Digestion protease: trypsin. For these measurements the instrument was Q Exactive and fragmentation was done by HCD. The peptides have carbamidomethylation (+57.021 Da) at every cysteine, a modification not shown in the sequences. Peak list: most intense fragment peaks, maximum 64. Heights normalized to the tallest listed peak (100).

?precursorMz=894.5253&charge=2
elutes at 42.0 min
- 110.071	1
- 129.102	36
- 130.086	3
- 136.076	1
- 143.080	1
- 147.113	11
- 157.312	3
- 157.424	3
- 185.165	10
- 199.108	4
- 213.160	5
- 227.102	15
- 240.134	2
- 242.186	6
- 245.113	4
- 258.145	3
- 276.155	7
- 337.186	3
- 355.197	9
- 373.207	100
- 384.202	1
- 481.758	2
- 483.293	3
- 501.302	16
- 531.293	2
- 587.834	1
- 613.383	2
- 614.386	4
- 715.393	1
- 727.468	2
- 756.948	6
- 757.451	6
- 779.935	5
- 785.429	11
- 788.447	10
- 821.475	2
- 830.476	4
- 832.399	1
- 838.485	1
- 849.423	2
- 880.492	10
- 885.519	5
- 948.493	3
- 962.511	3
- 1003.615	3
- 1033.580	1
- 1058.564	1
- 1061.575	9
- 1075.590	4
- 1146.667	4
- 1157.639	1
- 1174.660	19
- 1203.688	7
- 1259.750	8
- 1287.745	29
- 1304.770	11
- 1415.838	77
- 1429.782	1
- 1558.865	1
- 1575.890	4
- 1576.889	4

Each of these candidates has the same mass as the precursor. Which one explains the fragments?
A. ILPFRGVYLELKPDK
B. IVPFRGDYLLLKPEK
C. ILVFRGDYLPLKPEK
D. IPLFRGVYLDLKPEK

Choice B, IVPFRGDYLLLKPEK.

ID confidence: firm
Peak assignments: 129.10 y1-H2O; 130.09 y1-NH3; 136.08 Imm-Y; 147.11 y1; 185.17 a2; 199.11 int. PE-CO; 213.16 b2; 227.10 int. PE; 242.19 int. LK; 258.15 y2-H2O; 276.16 y2; 355.20 y3-H2O; 373.21 y3; 483.29 y4-H2O; 501.30 y4; 531.29 b9(2+); 587.83 b10(2+); 613.38 b5; 614.39 y5; 727.47 y6; 756.95 b13(2+); 757.45 b13(2+)+i; 779.94 y13-NH3(2+); 785.43 b7; 788.45 y13(2+); 821.48 b14(2+); 885.52 p-H2O(2+); 948.49 b8; 1003.62 y8; 1033.58 a9; 1061.58 b9; 1146.67 a10; 1157.64 b10-NH3; 1174.66 b10; 1259.75 a11; 1287.75 b11; 1415.84 b12; 1558.87 y13-NH3; 1575.89 y13; 1576.89 y13+i